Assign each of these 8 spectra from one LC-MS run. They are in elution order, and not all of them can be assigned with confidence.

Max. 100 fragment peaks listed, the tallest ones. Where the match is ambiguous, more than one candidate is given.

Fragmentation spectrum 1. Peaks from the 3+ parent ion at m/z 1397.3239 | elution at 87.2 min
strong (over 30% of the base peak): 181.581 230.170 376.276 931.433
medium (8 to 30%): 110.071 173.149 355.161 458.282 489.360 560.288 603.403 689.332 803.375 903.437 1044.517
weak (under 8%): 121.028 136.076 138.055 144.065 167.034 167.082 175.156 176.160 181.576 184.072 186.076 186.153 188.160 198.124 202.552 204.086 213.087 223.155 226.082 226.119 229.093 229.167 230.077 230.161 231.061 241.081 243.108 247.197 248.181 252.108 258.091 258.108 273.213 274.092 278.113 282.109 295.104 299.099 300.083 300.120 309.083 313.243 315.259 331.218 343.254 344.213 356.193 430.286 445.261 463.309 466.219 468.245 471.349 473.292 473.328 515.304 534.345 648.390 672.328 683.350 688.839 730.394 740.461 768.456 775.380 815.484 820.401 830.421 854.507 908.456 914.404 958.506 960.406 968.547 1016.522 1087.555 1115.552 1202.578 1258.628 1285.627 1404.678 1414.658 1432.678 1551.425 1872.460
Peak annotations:
m/z 110.071: imm H
m/z 230.170: cleaved tag
m/z 331.218: b(1)
m/z 355.161: internal PQE
m/z 356.193: internal NQI
m/z 376.276: y(1)
m/z 445.261: b(2)
m/z 468.245: internal EIPQ
m/z 471.349: y(2)-H2O
m/z 489.360: y(2)
m/z 560.288: b(3)
m/z 603.403: y(3)
m/z 689.332: b(4)
m/z 740.461: y(4)
m/z 775.380: a(5)
m/z 803.375: b(5)
m/z 854.507: y(5)
m/z 903.437: a(6)
m/z 914.404: b(6)-NH3
m/z 931.433: b(6)
m/z 968.547: y(6)
m/z 1016.522: a(7)
m/z 1044.517: b(7)
m/z 1087.555: a(8)
m/z 1115.552: b(8)
m/z 1202.578: b(9)
m/z 1285.627: b(10)-H2O
m/z 1404.678: a(11)
m/z 1414.658: b(11)-H2O
m/z 1432.678: b(11)
Assignment: [TMT6plex]-TNDENQIASTEIPQELSNDS[Phospho]PC[Carbamidomethyl]LNNQNNHNLK[TMT6plex]
Est. probability: 0.70
Could also be: [TMT6plex]-TNDENQIASTEIPQELS[Phospho]NDSPC[Carbamidomethyl]LNNQNNHNLK[TMT6plex] (0.25)
These differ only in where the modification sits.
Source protein: AAA family ATPase, putative (PF3D7_0814300, Q8IAX9) | Species: Plasmodium falciparum

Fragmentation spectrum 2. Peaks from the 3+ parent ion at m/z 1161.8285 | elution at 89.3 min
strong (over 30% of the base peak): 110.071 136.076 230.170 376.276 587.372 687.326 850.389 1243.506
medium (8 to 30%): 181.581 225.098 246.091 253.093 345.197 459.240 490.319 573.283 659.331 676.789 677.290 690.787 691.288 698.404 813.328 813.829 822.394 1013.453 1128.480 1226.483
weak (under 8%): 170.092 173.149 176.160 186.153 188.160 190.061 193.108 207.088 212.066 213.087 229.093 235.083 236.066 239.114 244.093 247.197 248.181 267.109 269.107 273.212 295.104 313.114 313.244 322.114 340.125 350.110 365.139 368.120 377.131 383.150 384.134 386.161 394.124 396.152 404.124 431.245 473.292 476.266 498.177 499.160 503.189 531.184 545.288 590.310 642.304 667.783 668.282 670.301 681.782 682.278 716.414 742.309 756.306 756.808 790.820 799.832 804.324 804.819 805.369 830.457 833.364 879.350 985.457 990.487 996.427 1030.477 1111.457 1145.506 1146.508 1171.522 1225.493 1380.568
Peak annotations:
m/z 110.071: imm H
m/z 136.076: imm Y
m/z 225.098: internal DH-CO
m/z 229.093: internal NN
m/z 230.170: cleaved tag
m/z 244.093: internal NE
m/z 246.091: internal MN
m/z 253.093: internal DH
m/z 269.107: internal HM
m/z 345.197: b(1)
m/z 368.120: internal DDH
m/z 376.276: y(1)
m/z 377.131: internal MNM
m/z 383.150: internal HMN
m/z 384.134: internal DHM
m/z 394.124: internal YDD
m/z 404.124: internal NEC[Carbamidomethyl]
m/z 431.245: a(2)
m/z 459.240: b(2)
m/z 473.292: y(2)-NH3
m/z 490.319: y(2)
m/z 498.177: internal DHMN
m/z 499.160: internal DDHM
m/z 531.184: internal YDDH
m/z 545.288: a(3)
m/z 573.283: b(3)
m/z 587.372: y(3)
m/z 659.331: a(4)
m/z 670.301: b(4)-NH3
m/z 681.782: b(9)-H2O^2+
m/z 682.278: b(9)-NH3^2+
m/z 687.326: b(4)
m/z 690.787: b(9)^2+
m/z 691.288: b(9)^2+ M+1
m/z 698.404: y(4)-H2O
m/z 716.414: y(4)
m/z 742.309: y(10)-H2O^2+
m/z 756.306: b(10)^2+
m/z 756.808: b(10)^2+ M+1
m/z 804.324: b(11)-H2O^2+
m/z 804.819: b(11)-NH3^2+
m/z 813.328: b(11)^2+
m/z 813.829: b(11)^2+ M+1
m/z 822.394: a(5)
m/z 830.457: y(5)
m/z 833.364: b(5)-NH3
m/z 850.389: b(5)
m/z 985.457: a(6)
m/z 990.487: y(6)
m/z 996.427: b(6)-NH3
m/z 1013.453: b(6)
m/z 1111.457: b(7)-NH3
m/z 1128.480: b(7)
m/z 1225.493: b(8)-H2O
m/z 1226.483: b(8)-NH3
m/z 1243.506: b(8)
m/z 1380.568: b(9)
Assignment: [TMT6plex]-DNNNYYDDHMNMILTS[Phospho]NEC[Carbamidomethyl]NEPNK[TMT6plex]
Est. probability: 0.55
Could also be: [TMT6plex]-DNNNYYDDHMNMILT[Phospho]SNEC[Carbamidomethyl]NEPNK[TMT6plex] (0.40)
These differ only in where the modification sits.
Source protein: Uncharacterized protein (PF3D7_0507800, Q8I425) | Species: Plasmodium falciparum

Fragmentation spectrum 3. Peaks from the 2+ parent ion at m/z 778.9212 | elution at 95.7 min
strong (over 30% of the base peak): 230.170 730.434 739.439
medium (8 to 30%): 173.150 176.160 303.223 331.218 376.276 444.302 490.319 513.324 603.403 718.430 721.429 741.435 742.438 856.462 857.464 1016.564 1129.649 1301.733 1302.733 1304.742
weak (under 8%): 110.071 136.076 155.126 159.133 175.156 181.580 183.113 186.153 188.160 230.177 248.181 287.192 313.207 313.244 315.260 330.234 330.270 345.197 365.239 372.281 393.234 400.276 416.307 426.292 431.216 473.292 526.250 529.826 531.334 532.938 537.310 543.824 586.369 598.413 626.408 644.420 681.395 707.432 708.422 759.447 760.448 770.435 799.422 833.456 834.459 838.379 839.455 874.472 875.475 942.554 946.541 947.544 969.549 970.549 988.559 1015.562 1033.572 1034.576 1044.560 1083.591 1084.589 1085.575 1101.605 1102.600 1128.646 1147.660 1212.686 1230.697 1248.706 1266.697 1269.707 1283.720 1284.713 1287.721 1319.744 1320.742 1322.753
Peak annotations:
m/z 230.170: cleaved tag
m/z 303.223: a(1)
m/z 331.218: b(1)
m/z 376.276: y(1)
m/z 416.307: a(2)
m/z 426.292: b(2)-H2O
m/z 444.302: b(2)
m/z 473.292: y(2)-NH3
m/z 490.319: y(2)
m/z 513.324: b(3)-H3PO4
m/z 603.403: y(3)
m/z 626.408: b(4)-H3PO4
m/z 718.430: y(4)
m/z 741.435: b(5)-H3PO4
m/z 833.456: y(5)
m/z 856.462: b(6)-H3PO4
m/z 946.541: y(6)
m/z 969.549: b(7)-H3PO4
m/z 1015.562: y(7)-H3PO4
m/z 1083.591: b(8)-H3PO4
m/z 1128.646: y(8)-H3PO4
Assignment: [TMT6plex]-TIS[Phospho]LDDINK[TMT6plex]
Est. probability: 0.99
Mods: a TMT 6/10/11-plex tag on the N-terminus, phosphorylation on S3 and a TMT 6/10/11-plex tag on K9 | Theoretical neutral mass: 1555.8264 Da | Source protein: Eukaryotic translation initiation factor subunit eIF2A, putative (PF3D7_1019000, Q8IJL2) | Species: Plasmodium falciparum

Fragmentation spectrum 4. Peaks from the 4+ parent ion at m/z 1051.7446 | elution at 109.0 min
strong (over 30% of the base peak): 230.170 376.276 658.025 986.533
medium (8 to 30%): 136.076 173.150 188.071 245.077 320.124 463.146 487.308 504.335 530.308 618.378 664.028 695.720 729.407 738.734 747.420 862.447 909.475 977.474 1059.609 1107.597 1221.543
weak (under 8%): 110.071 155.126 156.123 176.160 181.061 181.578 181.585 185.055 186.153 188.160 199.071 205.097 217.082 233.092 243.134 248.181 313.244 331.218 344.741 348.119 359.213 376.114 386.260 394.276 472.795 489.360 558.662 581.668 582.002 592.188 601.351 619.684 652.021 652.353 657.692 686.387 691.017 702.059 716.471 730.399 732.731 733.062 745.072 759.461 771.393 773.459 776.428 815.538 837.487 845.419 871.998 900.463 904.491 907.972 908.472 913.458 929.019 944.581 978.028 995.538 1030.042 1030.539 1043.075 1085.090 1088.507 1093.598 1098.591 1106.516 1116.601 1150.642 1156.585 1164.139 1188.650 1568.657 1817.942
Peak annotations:
m/z 136.076: imm Y
m/z 217.082: internal ED-CO
m/z 230.170: cleaved tag
m/z 243.134: internal IE
m/z 245.077: internal ED
m/z 331.218: a(1)
m/z 359.213: b(1)
m/z 376.276: y(1)
m/z 472.795: b(4)^2+
m/z 487.308: y(2)-NH3
m/z 504.335: y(2)
m/z 530.308: b(5)^2+
m/z 558.662: b(8)^3+
m/z 601.351: y(3)-NH3
m/z 618.378: y(3)
m/z 716.471: b(2)
m/z 729.407: y(4)-H2O
m/z 730.399: y(4)-NH3
m/z 747.420: y(4)
m/z 771.393: b(13)^3+
m/z 773.459: b(7)^2+
m/z 815.538: b(3)
m/z 837.487: b(8)^2+
m/z 845.419: y(5)-NH3
m/z 862.447: y(5)
m/z 871.998: b(9)-H3PO4^2+
m/z 929.019: b(10)-H3PO4^2+
m/z 944.581: b(4)
m/z 977.474: y(6)
m/z 986.533: b(11)-H3PO4^2+
m/z 1043.075: b(12)-H3PO4^2+
m/z 1059.609: b(5)
m/z 1088.507: y(7)-H2O
m/z 1106.516: y(7)
m/z 1107.597: b(13)-H3PO4^2+
m/z 1156.585: b(13)^2+
m/z 1164.139: b(14)-H3PO4^2+
m/z 1188.650: b(6)
m/z 1221.543: y(8)
m/z 1568.657: y(11)-H3PO4
Assignment: [TMT6plex]-EK[TMT6plex]VEDEK[TMT6plex]QS[Phospho]NDIEILDS[Phospho]YDEDDENQK[TMT6plex]
Est. probability: 0.95
Could also be: [TMT6plex]-EK[TMT6plex]VEDEK[TMT6plex]QS[Phospho]NDIEILDSY[Phospho]DEDDENQK[TMT6plex] (0.05)
These differ only in where the modification sits.
Mods: a TMT 6/10/11-plex tag on the N-terminus, a TMT 6/10/11-plex tag on K2, a TMT 6/10/11-plex tag on K7, phosphorylation on S9, phosphorylation on S17 and a TMT 6/10/11-plex tag on K26 | Theoretical neutral mass: 4202.9481 Da | Source protein: DNA helicase, putative (PF3D7_0818700, C0H4V8) | Species: Plasmodium falciparum

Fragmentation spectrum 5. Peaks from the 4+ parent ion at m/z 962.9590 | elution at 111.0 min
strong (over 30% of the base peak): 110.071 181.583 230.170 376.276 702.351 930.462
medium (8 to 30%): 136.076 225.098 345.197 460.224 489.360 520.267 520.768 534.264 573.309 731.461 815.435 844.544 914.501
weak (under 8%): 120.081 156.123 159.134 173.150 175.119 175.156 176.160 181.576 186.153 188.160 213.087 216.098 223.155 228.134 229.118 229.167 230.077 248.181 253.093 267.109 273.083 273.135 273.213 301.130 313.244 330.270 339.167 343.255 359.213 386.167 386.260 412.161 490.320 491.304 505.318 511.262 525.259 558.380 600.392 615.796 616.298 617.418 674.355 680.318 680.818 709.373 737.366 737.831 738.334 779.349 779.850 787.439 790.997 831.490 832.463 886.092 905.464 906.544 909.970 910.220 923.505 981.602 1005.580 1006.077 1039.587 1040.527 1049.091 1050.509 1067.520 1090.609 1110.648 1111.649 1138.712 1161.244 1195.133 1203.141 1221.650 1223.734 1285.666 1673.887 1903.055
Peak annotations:
m/z 110.071: imm H
m/z 136.076: imm Y
m/z 225.098: internal DH-CO
m/z 228.134: internal LN
m/z 229.118: internal DL
m/z 230.170: cleaved tag
m/z 253.093: internal DH
m/z 267.109: internal EH
m/z 273.135: internal HY-CO
m/z 301.130: internal HY
m/z 345.197: b(1)
m/z 376.276: y(1)
m/z 460.224: b(2)
m/z 489.360: y(2)
m/z 491.304: y(6)^2+
m/z 525.259: b(7)-H2O^2+
m/z 534.264: b(7)^2+
m/z 573.309: b(3)
m/z 600.392: y(3)-NH3
m/z 615.796: b(8)^2+
m/z 616.298: b(8)^2+ M+1
m/z 617.418: y(3)
m/z 674.355: a(4)
m/z 680.318: b(9)^2+
m/z 680.818: b(9)^2+ M+1
m/z 702.351: b(4)
m/z 731.461: y(4)
m/z 737.831: b(10)^2+
m/z 738.334: b(10)^2+ M+1
m/z 779.349: b(11)-H3PO4^2+
m/z 779.850: b(11)-H3PO4^2+ M+1
m/z 787.439: a(5)
m/z 790.997: y(9)^2+
m/z 815.435: b(5)
m/z 844.544: y(5)
m/z 930.462: b(6)
m/z 981.602: y(6)
m/z 1067.520: b(7)
m/z 1110.648: y(7)
m/z 1111.649: y(7) M+1
m/z 1223.734: y(8)
Assignment: [TMT6plex]-DDLEIDHYEDT[Phospho]SS[Phospho]ETEK[TMT6plex]LEHLNQLK[TMT6plex]
Est. probability: 0.30
Could also be: [TMT6plex]-DDLEIDHYEDT[Phospho]S[Phospho]SETEK[TMT6plex]LEHLNQLK[TMT6plex] (0.30); [TMT6plex]-DDLEIDHYEDT[Phospho]SSET[Phospho]EK[TMT6plex]LEHLNQLK[TMT6plex] (0.20); [TMT6plex]-DDLEIDHYEDTS[Phospho]S[Phospho]ETEK[TMT6plex]LEHLNQLK[TMT6plex] (0.10)
These differ only in where the modification sits.
Source protein: Putative rRNA methyltransferase (PF3D7_1354300, Q8IDF8) | Species: Plasmodium falciparum

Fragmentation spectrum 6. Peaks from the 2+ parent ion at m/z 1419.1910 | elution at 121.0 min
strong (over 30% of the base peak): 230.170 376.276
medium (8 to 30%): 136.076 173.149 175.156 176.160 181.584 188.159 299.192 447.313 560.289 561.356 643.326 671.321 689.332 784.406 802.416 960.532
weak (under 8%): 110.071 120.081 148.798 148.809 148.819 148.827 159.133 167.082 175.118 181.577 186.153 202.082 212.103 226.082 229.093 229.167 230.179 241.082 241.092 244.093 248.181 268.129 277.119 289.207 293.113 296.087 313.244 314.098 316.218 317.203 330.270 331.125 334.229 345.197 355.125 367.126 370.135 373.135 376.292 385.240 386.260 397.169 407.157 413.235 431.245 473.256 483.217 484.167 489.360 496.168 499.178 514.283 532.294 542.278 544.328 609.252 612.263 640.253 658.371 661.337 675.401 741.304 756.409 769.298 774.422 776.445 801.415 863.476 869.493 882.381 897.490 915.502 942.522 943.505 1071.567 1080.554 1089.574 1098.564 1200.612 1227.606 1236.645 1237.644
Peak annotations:
m/z 120.081: imm F
m/z 136.076: imm Y
m/z 230.170: cleaved tag
m/z 331.125: internal SNE
m/z 355.125: internal NEE-H2O
m/z 373.135: internal NEE
m/z 376.276: y(1)
m/z 397.169: b(1)
m/z 407.157: internal NEY
m/z 413.235: b(2)-H3PO4
m/z 447.313: y(2)
m/z 483.217: a(2)
m/z 542.278: b(3)-H3PO4
m/z 544.328: y(3)-NH3
m/z 561.356: y(3)
m/z 612.263: a(3)
m/z 640.253: b(3)
m/z 658.371: y(4)-NH3
m/z 671.321: b(4)-H3PO4
m/z 675.401: y(4)
m/z 741.304: a(4)
m/z 769.298: b(4)
m/z 776.445: y(5)
m/z 784.406: b(5)-H3PO4
m/z 863.476: y(6)
m/z 882.381: b(5)
m/z 897.490: b(6)-H3PO4
m/z 942.522: y(7)-H2O
m/z 943.505: y(7)-NH3
m/z 960.532: y(7)
m/z 1071.567: y(8)-H2O
m/z 1089.574: y(8)
m/z 1098.564: b(8)-H3PO4
m/z 1227.606: b(9)-H3PO4
m/z 1236.645: y(9)
Assignment: [TMT6plex]-S[Phospho]NEELLSNEYLFEPSTNNAK[TMT6plex]
Est. probability: 0.95
Mods: a TMT 6/10/11-plex tag on the N-terminus, phosphorylation on S1 and a TMT 6/10/11-plex tag on K20 | Theoretical neutral mass: 2836.3574 Da | Source protein: Chloroquine resistance marker protein (PF3D7_1343800, C0H5G6) | Species: Plasmodium falciparum

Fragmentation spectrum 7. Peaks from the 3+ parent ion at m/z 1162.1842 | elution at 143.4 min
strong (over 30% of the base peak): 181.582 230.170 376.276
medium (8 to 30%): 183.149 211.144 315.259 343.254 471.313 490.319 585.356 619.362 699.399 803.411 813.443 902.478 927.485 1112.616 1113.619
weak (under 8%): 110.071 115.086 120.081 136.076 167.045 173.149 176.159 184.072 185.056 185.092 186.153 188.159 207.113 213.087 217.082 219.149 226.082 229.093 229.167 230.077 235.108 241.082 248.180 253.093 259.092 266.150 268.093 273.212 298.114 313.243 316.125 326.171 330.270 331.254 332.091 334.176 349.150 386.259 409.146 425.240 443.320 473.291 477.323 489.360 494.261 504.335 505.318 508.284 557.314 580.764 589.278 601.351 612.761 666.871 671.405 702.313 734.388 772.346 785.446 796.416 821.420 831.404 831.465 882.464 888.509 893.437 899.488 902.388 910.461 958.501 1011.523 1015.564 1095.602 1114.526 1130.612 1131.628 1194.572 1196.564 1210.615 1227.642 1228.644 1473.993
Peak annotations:
m/z 120.081: imm F
m/z 230.170: cleaved tag
m/z 298.114: internal NNS-H2O
m/z 315.259: a(1)
m/z 316.125: internal NNS
m/z 326.171: internal LDP
m/z 334.176: internal SFV
m/z 343.254: b(1)
m/z 349.150: internal NSF
m/z 376.276: y(1)
m/z 425.240: internal VLDP
m/z 443.320: a(2)
m/z 471.313: b(2)
m/z 473.291: y(2)-NH3
m/z 490.319: y(2)
m/z 508.284: y(7)-H3PO4^2+
m/z 585.356: b(3)
m/z 601.351: y(3)-H2O
m/z 619.362: y(3)
m/z 671.405: a(4)
m/z 699.399: b(4)
m/z 734.388: y(4)
m/z 785.446: a(5)
m/z 796.416: b(5)-NH3
m/z 803.411: y(5)-H3PO4
m/z 813.443: b(5)
m/z 899.488: a(6)
m/z 902.478: y(6)-H3PO4
m/z 910.461: b(6)-NH3
m/z 927.485: b(6)
m/z 1015.564: y(7)-H3PO4
m/z 1112.616: y(8)-H3PO4
m/z 1113.619: y(8)-H3PO4 M+1
m/z 1227.642: y(9)-H3PO4
Assignment: [TMT6plex]-IQNNNNM[Oxidation]S[Phospho]DENNSFVLDPLVS[Phospho]DENK[TMT6plex]
Est. probability: 0.60
Could also be: [TMT6plex]-IQNNNNM[Oxidation]SDENNS[Phospho]FVLDPLVS[Phospho]DENK[TMT6plex] (0.35)
These differ only in where the modification sits.
Source protein: Uncharacterized protein (PF3D7_0826900, C0H4Y1) | Species: Plasmodium falciparum

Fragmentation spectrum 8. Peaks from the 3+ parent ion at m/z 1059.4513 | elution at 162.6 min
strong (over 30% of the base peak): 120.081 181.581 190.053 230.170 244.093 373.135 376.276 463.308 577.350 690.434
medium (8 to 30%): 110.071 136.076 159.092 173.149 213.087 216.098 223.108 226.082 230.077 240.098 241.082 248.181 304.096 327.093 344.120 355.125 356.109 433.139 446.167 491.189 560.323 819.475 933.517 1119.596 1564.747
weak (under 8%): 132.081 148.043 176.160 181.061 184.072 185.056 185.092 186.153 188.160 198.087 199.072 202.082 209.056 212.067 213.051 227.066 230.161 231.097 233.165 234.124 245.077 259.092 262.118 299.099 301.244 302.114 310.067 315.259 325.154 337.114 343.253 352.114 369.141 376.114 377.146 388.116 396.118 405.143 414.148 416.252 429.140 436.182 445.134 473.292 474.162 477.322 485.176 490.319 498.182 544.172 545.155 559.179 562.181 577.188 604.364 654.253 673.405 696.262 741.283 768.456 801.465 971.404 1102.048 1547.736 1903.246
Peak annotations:
m/z 120.081: imm F
m/z 136.076: imm Y
m/z 159.092: imm W
m/z 190.053: b(1)
m/z 230.170: cleaved tag
m/z 240.098: b(2)-CH4SO
m/z 304.096: b(2)
m/z 344.120: internal NDN
m/z 355.125: internal NEE-H2O
m/z 369.141: b(3)-CH4SO
m/z 373.135: internal NEE
m/z 376.276: y(1)
m/z 377.146: internal DNF
m/z 405.143: a(3)
m/z 433.139: b(3)
m/z 463.308: y(2)
m/z 491.189: internal NDNF
m/z 498.182: b(4)-CH4SO
m/z 544.172: b(4)-H2O
m/z 545.155: b(4)-NH3
m/z 560.323: y(3)-NH3
m/z 562.181: b(4)
m/z 577.350: y(3)
m/z 673.405: y(4)-NH3
m/z 690.434: y(4)
m/z 801.465: y(5)-H2O
m/z 819.475: y(5)
m/z 933.517: y(6)
m/z 1119.596: y(7)
m/z 1564.747: y(11)-H3PO4
Assignment: [Acetyl]-M[Oxidation]NEEVSYNDNFIFS[Phospho]NDWNELNSK[TMT6plex]
Est. probability: 0.55
Could also be: [Acetyl]-M[Oxidation]NEEVS[Phospho]YNDNFIFSNDWNELNSK[TMT6plex] (0.40)
These differ only in where the modification sits.
Source protein: Vacuolar protein sorting-associated protein 9, putative (PF3D7_0815800, Q8IAZ5) | Species: Plasmodium falciparum

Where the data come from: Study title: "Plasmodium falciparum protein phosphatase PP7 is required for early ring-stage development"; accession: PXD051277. Organism(s): Plasmodium falciparum 3D7. The sample: strain: 3D7 DiCre PP7-HA:loxP; material: schizonts (saponin-lysed parasite pellet); medium: RPMI 1640 with Albumax II in human erythrocytes; extract: SMOAC phosphopeptide enrichment, basic reversed-phase fractionation; tmt channels: vehicle (DMSO) vs rapamycin-induced PP7 disruption, 5 each; fraction: fraction 4. Proteins were digested with trypsin. Spectra were recorded on Orbitrap Eclipse using HCD fragmentation.